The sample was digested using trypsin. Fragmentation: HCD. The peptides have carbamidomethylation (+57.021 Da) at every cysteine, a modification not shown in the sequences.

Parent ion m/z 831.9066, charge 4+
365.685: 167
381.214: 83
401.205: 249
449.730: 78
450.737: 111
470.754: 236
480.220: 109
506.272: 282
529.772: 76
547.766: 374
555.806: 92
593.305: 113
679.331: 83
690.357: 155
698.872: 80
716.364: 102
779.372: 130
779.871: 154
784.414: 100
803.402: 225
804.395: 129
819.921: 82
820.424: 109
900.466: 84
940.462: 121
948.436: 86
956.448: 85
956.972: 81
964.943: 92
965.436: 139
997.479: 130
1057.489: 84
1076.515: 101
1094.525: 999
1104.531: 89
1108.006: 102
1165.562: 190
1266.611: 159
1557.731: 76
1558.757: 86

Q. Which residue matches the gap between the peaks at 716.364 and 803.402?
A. The spacing of 87.038 matches serine (S), whose residue mass is 87.032.

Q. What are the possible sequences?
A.
#1 LPHNIDLHAVTGQGGGAEGSFTAPGHSSTFSFK (confident)

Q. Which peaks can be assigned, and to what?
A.
mz,ion
381.214,y3
470.754,b8++
480.220,int(HNID)
506.272,b9++
547.766,y10++
555.806,b10++
690.357,b6
698.872,b13++
716.364,y6
779.372,y15++
779.871,y15++ isotope
784.414,b16++
803.402,y7
819.921,b17++
820.424,b17++ isotope
940.462,y8
964.943,y20++
965.436,y20++ isotope
997.479,y9
1057.489,y22++
1076.515,y10-H2O
1094.525,y10
1108.006,y23++
1165.562,y11
1266.611,y12
1557.731,y15

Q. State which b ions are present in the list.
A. b6, b8, b9, b10, b13, b16 and b17.

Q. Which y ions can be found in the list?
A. y3, y6, y7, y8, y9, y10, y11, y12, y15, y20, y22 and y23.

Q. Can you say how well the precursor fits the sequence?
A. Theoretical m/z 831.9063; mass error +0.4 ppm.